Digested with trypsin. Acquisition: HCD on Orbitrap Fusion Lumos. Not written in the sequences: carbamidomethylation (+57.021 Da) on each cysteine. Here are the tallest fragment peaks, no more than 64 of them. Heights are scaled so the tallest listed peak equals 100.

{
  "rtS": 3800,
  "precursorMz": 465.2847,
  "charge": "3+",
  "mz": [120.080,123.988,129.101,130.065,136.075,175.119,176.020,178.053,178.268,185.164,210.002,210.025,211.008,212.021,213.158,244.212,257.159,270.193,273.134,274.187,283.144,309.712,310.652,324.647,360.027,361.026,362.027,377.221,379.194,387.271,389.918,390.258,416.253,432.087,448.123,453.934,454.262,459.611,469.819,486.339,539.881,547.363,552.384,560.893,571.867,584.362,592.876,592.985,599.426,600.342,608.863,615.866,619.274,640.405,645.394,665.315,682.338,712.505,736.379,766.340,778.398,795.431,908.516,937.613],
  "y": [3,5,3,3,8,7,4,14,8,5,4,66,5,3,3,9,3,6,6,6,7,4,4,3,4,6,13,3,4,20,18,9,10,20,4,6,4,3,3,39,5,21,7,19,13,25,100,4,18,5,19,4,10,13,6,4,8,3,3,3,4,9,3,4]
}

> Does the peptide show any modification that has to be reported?
No, nothing to report.

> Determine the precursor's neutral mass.
In daltons, 1392.832, from (m/z − 1.00728) × 3.

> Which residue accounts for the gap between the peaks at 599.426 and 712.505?
The gap amounts to 113.079; the matching residue is leucine or isoleucine (L/I) at residue mass 113.084.

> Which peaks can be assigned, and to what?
{"y1": 175.119, "y2": 274.187, "y3": 387.271, "y4": 486.339, "y5": 599.426, "y6": 712.505, "y8": 937.613, "y9++": 547.363, "y10++": 640.405, "b5": 682.338, "b6": 795.431, "b7": 908.516, "y2-NH3": 257.159, "b5-NH3": 665.315, "b6-NH3": 778.398, "a2": 273.134, "precursor-NH3+++": 459.611}

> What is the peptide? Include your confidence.
NWRPQLLVLVR (confident, 99%)

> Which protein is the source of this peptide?
Solute carrier family 12 member 5 (Slc12a5, Q91V14), residues 692 to 702.

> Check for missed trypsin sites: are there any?
There are none.

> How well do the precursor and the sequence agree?
We calculate m/z 465.2857, so the error is -2.2 ppm.